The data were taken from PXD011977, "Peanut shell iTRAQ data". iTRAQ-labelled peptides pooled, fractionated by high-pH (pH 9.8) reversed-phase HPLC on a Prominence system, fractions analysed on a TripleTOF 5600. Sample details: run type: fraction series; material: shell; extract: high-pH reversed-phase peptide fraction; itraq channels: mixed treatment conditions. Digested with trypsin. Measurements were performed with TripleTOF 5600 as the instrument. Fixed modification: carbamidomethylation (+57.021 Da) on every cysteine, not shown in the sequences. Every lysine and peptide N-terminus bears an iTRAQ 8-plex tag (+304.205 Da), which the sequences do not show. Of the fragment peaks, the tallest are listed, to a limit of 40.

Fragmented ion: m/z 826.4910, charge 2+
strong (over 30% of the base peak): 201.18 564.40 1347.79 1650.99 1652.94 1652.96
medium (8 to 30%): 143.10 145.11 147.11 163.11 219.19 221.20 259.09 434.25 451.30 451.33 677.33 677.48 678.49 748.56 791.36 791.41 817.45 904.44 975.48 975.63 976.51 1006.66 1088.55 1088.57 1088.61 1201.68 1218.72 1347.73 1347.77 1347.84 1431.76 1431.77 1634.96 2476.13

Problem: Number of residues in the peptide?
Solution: Residue count: 9.

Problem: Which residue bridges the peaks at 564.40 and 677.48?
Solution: gap=113.08; residue=leucine or isoleucine (L/I); residue mass=113.08

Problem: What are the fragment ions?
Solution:
y2+	564.40
b8+	1201.68
b6+	975.48
b1+	434.25
y3+	677.48
y8+	1218.72
b7+	1088.57
b3+	677.33
y6+	975.63

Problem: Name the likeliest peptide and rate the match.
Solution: ENENIALLK (confidence 99%)

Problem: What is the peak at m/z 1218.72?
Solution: m/z 1218.72 is y8+: the last 8 residues (NENIALLK), charge 1+.

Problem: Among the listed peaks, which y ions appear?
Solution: y2, y3, y6 and y8.

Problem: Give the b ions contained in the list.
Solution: b1, b3, b6, b7 and b8.

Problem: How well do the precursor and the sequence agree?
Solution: Theory gives m/z 826.4956; the error is then -5.5 ppm.